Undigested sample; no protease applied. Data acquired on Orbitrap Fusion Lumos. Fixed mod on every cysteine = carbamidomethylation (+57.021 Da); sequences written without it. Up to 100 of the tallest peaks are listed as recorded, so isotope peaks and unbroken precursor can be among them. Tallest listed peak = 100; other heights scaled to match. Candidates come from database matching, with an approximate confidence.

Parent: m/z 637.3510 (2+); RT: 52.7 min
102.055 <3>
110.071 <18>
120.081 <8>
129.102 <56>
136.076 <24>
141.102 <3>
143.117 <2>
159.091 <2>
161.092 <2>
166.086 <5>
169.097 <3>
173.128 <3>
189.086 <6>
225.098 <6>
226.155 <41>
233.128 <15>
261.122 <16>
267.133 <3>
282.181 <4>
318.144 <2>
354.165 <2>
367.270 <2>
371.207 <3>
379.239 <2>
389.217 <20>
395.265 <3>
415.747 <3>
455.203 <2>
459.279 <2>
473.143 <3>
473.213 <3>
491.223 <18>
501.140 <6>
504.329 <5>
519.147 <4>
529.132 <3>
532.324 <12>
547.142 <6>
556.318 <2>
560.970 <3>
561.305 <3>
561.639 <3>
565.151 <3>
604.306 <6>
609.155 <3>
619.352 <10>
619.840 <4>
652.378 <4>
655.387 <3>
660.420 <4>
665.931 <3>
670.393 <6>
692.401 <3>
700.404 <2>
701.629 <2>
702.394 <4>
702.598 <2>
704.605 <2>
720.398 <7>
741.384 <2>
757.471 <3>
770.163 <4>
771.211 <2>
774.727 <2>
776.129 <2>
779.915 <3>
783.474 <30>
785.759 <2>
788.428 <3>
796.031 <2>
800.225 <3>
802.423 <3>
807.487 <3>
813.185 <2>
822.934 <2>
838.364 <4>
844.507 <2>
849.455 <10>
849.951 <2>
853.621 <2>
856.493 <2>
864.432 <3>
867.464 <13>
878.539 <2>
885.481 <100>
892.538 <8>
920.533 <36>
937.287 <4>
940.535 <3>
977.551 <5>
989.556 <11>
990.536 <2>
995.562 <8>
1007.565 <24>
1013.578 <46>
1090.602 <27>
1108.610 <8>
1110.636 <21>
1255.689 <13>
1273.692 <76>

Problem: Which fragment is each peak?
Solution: 166.086 (y1) | 267.133 (y2) | 354.165 (y3) | 491.223 (y4) | 604.306 (y5) | 788.428 (y7) | 885.481 (y8) | 1013.578 (y9) | 1110.636 (y10) | 261.122 (b2) | 389.217 (b3) | 670.393 (b6) | 783.474 (b7) | 920.533 (b8) | 1007.565 (b9) | 1108.610 (b10) | 473.213 (y4-H2O) | 867.464 (y8-H2O) | 995.562 (y9-H2O) | 371.207 (b3-H2O) | 652.378 (b6-H2O) | 989.556 (b9-H2O) | 990.536 (b9-NH3) | 1090.602 (b10-H2O) | 233.128 (a2) | 892.538 (a8) | 1273.692 (precursor) | 141.102 (internal PA-CO) | 161.092 (internal ST-CO) | 169.097 (internal PA) | 189.086 (internal ST) | 225.098 (internal HS) | 226.155 (internal PK) | 282.181 (internal PAL) | 395.265 (internal PALL) | 532.324 (internal PALLH) | 619.352 (internal PALLHS) | 110.071 (imm H) | 120.081 (imm F) | 136.076 (imm Y)

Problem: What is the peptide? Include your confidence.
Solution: YPKPALLHSTF [0.99]

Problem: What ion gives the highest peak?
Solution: m/z: 885.481 | Ion: y8 | Description: the last 8 residues (PALLHSTF), charge 1+

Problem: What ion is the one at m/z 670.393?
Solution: m/z 670.393, ion b6, the first 6 residues (YPKPAL), charge 1+.